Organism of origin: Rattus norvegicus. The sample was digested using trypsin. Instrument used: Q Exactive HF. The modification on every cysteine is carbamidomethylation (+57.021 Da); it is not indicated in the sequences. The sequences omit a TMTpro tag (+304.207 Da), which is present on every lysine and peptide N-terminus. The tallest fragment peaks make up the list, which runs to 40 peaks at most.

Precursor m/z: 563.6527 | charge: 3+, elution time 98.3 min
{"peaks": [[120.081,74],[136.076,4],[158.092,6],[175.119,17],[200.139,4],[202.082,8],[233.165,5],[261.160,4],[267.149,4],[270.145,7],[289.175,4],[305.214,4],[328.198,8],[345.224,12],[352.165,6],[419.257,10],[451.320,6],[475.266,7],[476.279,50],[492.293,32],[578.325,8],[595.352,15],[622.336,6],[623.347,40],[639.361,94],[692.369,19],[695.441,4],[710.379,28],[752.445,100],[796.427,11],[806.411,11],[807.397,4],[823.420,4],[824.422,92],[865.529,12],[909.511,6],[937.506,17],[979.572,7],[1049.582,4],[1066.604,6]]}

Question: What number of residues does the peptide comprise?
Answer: A total of 12 residues.

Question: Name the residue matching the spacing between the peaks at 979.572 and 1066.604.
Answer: A residue mass of 87.032, that of serine (S), matches the observed gap of 87.032.

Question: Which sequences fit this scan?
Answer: NGFSNILFFGLR [99%]

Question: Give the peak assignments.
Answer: 120.081 Imm-F; 158.092 y1-NH3; 175.119 y1; 202.082 int. SN; 233.165 int. LF-CO; 261.160 int. LF; 305.214 tag ion; 328.198 y3-NH3; 345.224 y3; 352.165 int. FFG; 419.257 b1; 475.266 y4-NH3; 476.279 b2; 492.293 y4; 595.352 a3; 622.336 y5-NH3; 623.347 b3; 639.361 y5; 692.369 b4-H2O; 710.379 b4; 752.445 y6; 796.427 a5; 806.411 b5-H2O; 807.397 b5-NH3; 824.422 b5; 865.529 y7; 909.511 a6; 937.506 b6; 979.572 y8; 1049.582 y9-NH3; 1066.604 y9

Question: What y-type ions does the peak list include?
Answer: y1, y3, y4, y5, y6, y7, y8 and y9.